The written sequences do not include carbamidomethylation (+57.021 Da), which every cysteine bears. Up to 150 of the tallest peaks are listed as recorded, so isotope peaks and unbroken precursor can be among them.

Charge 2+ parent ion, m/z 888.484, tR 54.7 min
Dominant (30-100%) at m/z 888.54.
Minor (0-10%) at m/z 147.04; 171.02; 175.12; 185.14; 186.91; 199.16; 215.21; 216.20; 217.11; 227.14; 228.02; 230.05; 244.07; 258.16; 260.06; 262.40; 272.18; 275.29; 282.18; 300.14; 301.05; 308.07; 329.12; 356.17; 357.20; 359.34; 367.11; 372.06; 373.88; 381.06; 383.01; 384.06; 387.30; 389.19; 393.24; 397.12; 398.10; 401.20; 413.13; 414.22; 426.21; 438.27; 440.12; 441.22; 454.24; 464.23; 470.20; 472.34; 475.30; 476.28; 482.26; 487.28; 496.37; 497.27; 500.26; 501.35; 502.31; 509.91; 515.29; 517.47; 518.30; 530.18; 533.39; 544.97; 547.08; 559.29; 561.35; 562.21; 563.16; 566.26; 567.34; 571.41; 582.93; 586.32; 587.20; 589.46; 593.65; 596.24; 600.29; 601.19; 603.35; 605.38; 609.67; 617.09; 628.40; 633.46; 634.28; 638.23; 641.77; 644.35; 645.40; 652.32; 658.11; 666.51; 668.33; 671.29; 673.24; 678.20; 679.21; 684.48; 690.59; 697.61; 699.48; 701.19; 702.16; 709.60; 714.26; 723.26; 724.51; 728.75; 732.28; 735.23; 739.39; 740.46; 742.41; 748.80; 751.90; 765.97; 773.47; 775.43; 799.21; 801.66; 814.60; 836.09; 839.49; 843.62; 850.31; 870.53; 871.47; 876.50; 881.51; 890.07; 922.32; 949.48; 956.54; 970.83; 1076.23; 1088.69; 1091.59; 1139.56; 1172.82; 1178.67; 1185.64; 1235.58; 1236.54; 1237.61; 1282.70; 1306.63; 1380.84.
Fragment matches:
y5: 567.34
y6 +V: 666.51
y8 +SQ: 881.51
y10 +PI: 1091.59
y11 +S: 1178.67
b2 +NE: 244.07
b3 +I: 357.20
b2-NH3: 227.14
b6-NH3: 668.33
a3: 329.12
Candidate: NEIIQSPISQVPSVEK(+8) (strong, 85%) / something else (very weak, 15%)
Molecular formula: C71[13C]6H130N18[15N]2O27; Intensity explained: 7%; Cleavages seen: 7 of 15; Measured neutral mass: 1774.953 Da; Stretches of unproven order: N1-E2, I4-Q5, P7-I8, S9-Q10, P12-K16

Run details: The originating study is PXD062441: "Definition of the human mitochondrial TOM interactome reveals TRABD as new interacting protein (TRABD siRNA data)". The sample derives from Homo sapiens. Enzyme: trypsin. Fragmentation: HCD; instrument: Orbitrap Ascend. MS2 resolution: low (0.5 m/z tolerance).